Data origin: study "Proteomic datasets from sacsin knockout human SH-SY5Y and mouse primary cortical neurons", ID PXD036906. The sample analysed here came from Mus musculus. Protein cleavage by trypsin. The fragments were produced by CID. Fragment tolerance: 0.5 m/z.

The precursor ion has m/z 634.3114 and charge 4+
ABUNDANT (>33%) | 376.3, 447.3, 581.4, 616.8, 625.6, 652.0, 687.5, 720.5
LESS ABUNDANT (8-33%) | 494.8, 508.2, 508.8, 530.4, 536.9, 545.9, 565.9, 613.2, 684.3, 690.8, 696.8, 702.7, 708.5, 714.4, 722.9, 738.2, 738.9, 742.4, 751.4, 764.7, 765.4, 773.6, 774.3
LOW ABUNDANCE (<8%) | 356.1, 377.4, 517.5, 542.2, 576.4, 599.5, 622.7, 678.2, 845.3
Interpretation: [TMT6plex]-AGEASAESTGAADGAAPEEGEAK[TMT6plex]
ID confidence: very strong
Molecular formula: C98[13C]8H170N26[15N]2O43
Theoretical neutral mass: 2533.2186 Da
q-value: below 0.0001
Protein match: Brain acid soluble protein 1 (Basp1, Q91XV3)
Species: Mus musculus
Peaks accounted for:
mz,ion
616.8,b12^2+
581.4,b11^2+
652.0,y11^2+
687.5,y12^2+
376.3,y1
447.3,y2
494.8,y7^2+
751.4,y14^2+
530.4,y8^2+ or a4
738.2,b15^2+
565.9,y9^2+
722.9,y13^2+
774.3,b16^2+
702.7,b14^2+
377.4,y1 isotope
576.4,y3